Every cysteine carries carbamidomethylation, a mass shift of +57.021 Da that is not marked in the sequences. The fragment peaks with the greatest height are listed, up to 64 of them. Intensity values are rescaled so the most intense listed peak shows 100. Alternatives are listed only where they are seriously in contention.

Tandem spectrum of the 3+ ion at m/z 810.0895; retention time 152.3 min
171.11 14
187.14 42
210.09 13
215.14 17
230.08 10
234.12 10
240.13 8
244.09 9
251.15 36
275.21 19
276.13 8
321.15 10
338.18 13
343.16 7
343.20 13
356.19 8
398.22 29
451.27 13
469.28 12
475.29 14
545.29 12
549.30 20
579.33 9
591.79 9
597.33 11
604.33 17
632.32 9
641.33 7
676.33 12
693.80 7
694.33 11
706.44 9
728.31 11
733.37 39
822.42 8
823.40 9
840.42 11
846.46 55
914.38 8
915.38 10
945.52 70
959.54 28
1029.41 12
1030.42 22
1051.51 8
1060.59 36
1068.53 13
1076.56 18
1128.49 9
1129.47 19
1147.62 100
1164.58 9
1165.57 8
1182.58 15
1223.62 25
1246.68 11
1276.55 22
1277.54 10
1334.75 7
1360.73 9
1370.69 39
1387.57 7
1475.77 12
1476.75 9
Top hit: [Acetyl]-ANKLQNELDNVSTLLEEAEKK 85%
PTMs: acetylation on the N-terminus | Chemical formula: C103H174N28O39 | Calculated monoisotopic mass: 2427.2493 Da | Mass error: -1.1 ppm | Matched intensity: 55% | Bonds covered: 15 of 20 | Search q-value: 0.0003 | Protein match: Myosin-10 (Myh10, Q61879) | Location: 1282-1302 | Species: Mus musculus | Order not shown by the fragments: A1-K3, N6-E7, A18-E19
Peak annotations:
y10: 1147.62
y7: 846.46
int. TL-28: 187.14
y6: 733.37
y9: 1060.59
y8: 959.54
y2: 275.21
y5: 604.33
int. TL: 215.14
b10: 1182.58
y4: 475.29
b9: 1068.53
b3-18: 338.18
b4-18: 451.27
b2-18: 210.09
y13: 1475.77
b4: 469.28
b12-17(2+): 676.33
b5: 597.33
b7: 840.42
y11: 1246.68
int. DN: 230.08
b7-17: 823.40
y12: 1360.73
int. NE: 244.09
b5-18: 579.33
b11-18(2+): 632.32
b10(2+): 591.79
b3: 356.19
b9-17: 1051.51
b7-18: 822.42
int. LDN: 343.16
b11(2+): 641.33

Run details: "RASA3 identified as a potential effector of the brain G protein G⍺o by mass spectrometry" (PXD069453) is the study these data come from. The biological source of the sample is Mus musculus. Conditions of this sample: material: whole brain lysate immunoprecipitate; treatment: control IgG IP; extract: gel plug in-gel tryptic digest. Digestion enzyme: trypsin. Instrument of acquisition: Q Exactive Plus.